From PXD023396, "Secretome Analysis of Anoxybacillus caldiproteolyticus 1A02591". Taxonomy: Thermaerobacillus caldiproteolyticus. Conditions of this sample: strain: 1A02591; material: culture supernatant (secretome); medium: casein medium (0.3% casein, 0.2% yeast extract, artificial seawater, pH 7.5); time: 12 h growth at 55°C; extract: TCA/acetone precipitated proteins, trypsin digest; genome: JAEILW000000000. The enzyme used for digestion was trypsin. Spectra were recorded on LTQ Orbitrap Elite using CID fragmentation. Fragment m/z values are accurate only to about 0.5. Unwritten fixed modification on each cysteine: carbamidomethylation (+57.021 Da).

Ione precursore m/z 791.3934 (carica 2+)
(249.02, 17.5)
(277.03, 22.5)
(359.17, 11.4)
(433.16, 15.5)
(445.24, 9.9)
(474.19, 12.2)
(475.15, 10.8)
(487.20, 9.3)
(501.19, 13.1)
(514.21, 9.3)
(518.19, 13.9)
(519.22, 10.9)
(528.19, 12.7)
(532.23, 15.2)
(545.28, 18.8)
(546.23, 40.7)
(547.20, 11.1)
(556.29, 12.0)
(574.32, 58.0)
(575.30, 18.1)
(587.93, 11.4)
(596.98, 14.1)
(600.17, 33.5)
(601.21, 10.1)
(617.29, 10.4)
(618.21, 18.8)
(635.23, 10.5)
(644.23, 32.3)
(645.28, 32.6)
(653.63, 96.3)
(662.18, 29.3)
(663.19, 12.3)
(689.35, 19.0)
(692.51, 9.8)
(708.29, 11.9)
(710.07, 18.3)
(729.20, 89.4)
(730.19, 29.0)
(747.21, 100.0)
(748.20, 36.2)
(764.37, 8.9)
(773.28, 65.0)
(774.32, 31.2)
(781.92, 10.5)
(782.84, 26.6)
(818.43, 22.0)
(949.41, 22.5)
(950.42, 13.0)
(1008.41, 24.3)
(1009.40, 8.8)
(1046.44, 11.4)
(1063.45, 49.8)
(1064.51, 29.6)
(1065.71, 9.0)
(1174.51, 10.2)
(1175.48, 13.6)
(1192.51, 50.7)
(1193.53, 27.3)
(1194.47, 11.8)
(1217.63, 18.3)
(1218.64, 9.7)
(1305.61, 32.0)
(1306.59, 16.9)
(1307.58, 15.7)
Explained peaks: y11^2 = 653.63, y5 = 574.32, y10 = 1192.51, y9 = 1063.45, y11 = 1305.61, y9 isotope = 1064.51, y10 isotope = 1193.53, b8 = 1008.41, y8 = 949.41, b2 = 277.03, y7 = 818.43, y6 = 689.35, y12^2 = 710.07, y5 isotope = 575.30, y11 isotope = 1306.59, y9^2 = 532.23, y10^2 = 596.98, y10-NH3 = 1175.48, b4-H2O = 501.19, y8 isotope = 950.42, y5-H2O = 556.29, y9-NH3 = 1046.44, b4 = 519.22, y10-H2O = 1174.51, y4 = 445.24, b6 = 764.37, b8 isotope = 1009.40
Top hit: YLIENMEDEGIKK - secure, 99%
PTMs: none | Formula: C69H112N16O24S | Calculated mass: 1580.7756 Da | Explained intensity: 43% | Bond coverage: 9 of 12 | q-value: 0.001 | Protein match: Ribonucleoside-diphosphate reductase alpha chain (HNR31_000197, A0A7W0BXC8) | Protein positions: 32-44 | Species: Thermaerobacillus caldiproteolyticus | Precursor neutral mass: 1580.772 Da | Order not shown by the fragments: G10-K13